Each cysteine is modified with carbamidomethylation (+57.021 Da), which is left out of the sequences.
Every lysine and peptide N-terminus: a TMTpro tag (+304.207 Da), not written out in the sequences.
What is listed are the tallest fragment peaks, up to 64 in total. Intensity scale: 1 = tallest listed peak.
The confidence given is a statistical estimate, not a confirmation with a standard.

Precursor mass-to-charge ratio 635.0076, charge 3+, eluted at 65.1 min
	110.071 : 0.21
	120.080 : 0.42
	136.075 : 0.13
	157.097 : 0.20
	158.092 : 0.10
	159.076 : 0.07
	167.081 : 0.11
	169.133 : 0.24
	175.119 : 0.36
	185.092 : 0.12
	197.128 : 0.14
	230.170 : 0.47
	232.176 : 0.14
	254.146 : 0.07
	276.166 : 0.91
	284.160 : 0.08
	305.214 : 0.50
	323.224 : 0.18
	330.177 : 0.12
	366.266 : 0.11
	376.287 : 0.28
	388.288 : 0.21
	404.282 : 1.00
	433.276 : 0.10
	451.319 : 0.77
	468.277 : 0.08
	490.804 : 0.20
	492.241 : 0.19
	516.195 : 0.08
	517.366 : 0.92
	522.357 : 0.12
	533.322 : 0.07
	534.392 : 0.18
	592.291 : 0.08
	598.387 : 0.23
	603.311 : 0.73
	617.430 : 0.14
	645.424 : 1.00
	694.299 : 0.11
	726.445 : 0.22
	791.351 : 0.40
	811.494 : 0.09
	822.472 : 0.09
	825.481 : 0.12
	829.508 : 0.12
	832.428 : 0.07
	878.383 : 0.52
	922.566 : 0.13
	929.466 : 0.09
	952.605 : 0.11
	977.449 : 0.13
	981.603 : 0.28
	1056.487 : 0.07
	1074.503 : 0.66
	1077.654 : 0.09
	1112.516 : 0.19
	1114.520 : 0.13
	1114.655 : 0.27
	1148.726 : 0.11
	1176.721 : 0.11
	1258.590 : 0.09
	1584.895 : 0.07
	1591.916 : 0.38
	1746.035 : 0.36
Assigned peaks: 175.119 is y1, 276.166 is y2, 492.241 is y4, 694.299 is y6, 791.351 is y7, 878.383 is y8, 977.449 is y9, 1074.503 is y10, 1258.590 is y12, 404.282 is b1, 517.366 is b2, 645.424 is b3, 829.508 is b5, 158.092 is y1-17, 1056.487 is y10-18, 811.494 is b5-18, 376.287 is a1, 617.430 is a3, 157.097 is PS-28 internal, 167.081 is PS-18 internal, 169.133 is PV-28 internal, 185.092 is PS internal, 197.128 is PV internal, 284.160 is SPV internal, 516.195 is PSDTD internal, 305.214 is cleaved tag
Proposed peptide: VLQPSPVSPSDTDTR
Reliability: firm, 99%
Lower-ranked matches: none in contention
Mass error: -0.5 ppm | Share of listed intensity explained: 53% | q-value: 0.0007 | Source protein: Gem (Nuclear organelle) associated protein 4 (Gemin4, Q6P6L6) | Observed mass: 1902.001 Da | Residues the ladder does not order: P4-S5, S10-D11, T12-D13
Probably co-isolated: KENPVQFK/3 at m/z 634.73, with 451.319 is y1, 598.387 is y2, 726.445 is y3, 922.566 is y5, 1077.654 is b4, 1176.721 is b5

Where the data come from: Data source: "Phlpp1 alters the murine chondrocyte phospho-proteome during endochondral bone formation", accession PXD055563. Biological source: Mus musculus. Sample details: material: chondrocytes; extract: total protein (unenriched); fraction: 02. Digested with trypsin. MS used: Orbitrap Fusion Lumos.